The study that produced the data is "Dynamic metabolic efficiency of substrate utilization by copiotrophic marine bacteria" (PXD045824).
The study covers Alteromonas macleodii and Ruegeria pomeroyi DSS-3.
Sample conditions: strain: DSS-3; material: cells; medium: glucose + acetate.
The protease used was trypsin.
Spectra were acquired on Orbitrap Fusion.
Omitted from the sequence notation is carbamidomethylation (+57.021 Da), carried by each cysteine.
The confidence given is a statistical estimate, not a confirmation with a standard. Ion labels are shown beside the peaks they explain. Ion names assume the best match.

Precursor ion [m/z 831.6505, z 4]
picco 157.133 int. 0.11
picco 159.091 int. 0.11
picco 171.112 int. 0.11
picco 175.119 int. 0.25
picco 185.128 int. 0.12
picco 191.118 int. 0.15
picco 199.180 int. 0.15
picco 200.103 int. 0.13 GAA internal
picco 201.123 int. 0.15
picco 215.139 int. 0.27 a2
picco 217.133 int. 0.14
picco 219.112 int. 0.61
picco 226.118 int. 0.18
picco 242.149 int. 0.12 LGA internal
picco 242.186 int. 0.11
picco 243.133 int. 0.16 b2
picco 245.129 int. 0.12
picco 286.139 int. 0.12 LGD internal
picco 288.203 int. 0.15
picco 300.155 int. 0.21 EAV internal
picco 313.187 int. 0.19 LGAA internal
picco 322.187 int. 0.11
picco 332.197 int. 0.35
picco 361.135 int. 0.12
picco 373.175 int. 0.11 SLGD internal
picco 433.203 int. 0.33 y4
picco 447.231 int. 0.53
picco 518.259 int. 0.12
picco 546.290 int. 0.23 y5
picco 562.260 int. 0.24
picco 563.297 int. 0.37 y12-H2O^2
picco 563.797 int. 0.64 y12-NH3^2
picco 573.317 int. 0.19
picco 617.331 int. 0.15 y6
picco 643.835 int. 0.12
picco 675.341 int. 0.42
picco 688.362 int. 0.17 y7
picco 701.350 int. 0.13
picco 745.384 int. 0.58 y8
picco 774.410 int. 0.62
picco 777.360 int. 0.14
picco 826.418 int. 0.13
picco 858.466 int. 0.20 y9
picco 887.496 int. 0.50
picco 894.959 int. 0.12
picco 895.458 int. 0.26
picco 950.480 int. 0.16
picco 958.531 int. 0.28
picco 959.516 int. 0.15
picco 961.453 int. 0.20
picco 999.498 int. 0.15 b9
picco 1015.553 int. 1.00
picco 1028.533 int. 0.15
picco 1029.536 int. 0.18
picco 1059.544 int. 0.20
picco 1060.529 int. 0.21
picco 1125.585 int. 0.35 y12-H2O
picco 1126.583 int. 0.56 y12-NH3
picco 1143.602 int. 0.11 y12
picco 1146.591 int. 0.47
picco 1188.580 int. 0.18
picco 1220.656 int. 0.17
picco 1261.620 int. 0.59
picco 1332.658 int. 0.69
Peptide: EIAEEKEAVEQYGSSDSGASLGDILGAALKGDN, 0.90
Elemental formula: C139H223N37O57
Theoretical neutral mass: 3322.5689 Da
Error: +1.2 ppm
Matched intensity: 31%
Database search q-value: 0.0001
Source protein: 30S ribosomal protein S1 (rpsA, Q5LVA0)
Location: 526-558
Precursor neutral mass: 3322.573 Da
Residues whose order the peaks leave open: E1-I2, A3-V9, E10-L21, G22-I24, K30-N33
Another precursor seems to contribute: FAIADMGAIVLDGSGAR [z=2] - y1 175.119, b2 219.112, b3 332.197, y5 447.231, b5 518.259, y6 562.260, y7 675.341, y8 774.410, b8 777.360, y9 887.496, y10 958.531, y11 1015.553, y12 1146.591, y13 1261.620, y14 1332.658